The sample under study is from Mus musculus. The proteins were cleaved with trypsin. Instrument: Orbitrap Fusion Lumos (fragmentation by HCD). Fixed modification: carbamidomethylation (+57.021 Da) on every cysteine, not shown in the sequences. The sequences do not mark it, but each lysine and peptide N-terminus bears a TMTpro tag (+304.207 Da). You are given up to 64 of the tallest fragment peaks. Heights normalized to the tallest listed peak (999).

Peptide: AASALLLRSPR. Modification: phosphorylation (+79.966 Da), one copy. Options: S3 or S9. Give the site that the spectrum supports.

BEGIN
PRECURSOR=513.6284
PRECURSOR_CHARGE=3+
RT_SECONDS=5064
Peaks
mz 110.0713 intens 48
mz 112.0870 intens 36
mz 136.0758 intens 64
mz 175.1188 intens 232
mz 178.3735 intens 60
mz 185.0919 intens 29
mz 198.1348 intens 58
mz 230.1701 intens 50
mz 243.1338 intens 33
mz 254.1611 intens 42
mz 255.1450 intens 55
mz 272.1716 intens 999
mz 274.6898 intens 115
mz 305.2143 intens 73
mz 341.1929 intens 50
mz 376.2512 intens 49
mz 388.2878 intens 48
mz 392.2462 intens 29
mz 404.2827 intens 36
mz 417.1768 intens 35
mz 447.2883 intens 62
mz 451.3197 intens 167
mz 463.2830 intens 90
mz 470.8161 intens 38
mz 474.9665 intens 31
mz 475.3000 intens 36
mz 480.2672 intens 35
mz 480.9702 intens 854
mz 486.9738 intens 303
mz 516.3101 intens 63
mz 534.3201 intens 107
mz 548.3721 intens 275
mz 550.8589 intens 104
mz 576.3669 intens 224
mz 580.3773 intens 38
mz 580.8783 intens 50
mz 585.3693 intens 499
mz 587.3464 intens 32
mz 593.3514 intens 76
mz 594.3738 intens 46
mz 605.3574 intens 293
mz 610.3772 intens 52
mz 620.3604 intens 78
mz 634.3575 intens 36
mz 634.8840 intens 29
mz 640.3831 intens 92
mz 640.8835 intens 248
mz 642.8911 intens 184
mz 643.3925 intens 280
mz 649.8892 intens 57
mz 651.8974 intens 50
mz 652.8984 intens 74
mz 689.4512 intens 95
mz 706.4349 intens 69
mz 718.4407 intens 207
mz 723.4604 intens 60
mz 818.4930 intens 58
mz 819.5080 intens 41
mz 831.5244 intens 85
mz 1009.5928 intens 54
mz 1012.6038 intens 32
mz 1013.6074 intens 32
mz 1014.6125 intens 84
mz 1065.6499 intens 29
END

Checked against b3 at 534.3201, b4 at 605.3574 and b5 at 718.4407: S9 fits, no fit for S3. The modification resides on S9; written in full, AASALLLRS[Phospho]PR.

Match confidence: confident
Fragment assignments: 175.1188 -> y1, 272.1716 -> y2, 376.2512 -> b1, 447.2883 -> b2, 534.3201 -> b3, 605.3574 -> b4, 718.4407 -> b5, 831.5244 -> b6, 550.8589 -> b8^2, 634.3575 -> b9^2, 254.1611 -> y2-H2O, 255.1450 -> y2-NH3, 341.1929 -> y3-H3PO4, 610.3772 -> y5-H3PO4, 723.4604 -> y6-H3PO4, 1065.6499 -> y10-H3PO4, 516.3101 -> b3-H2O, 587.3464 -> b4-H2O, 585.3693 -> b9-H3PO4^2, 480.9702 -> precursor-H3PO4^3, 112.0870 -> imm R-NH3, 305.2143 -> tag ion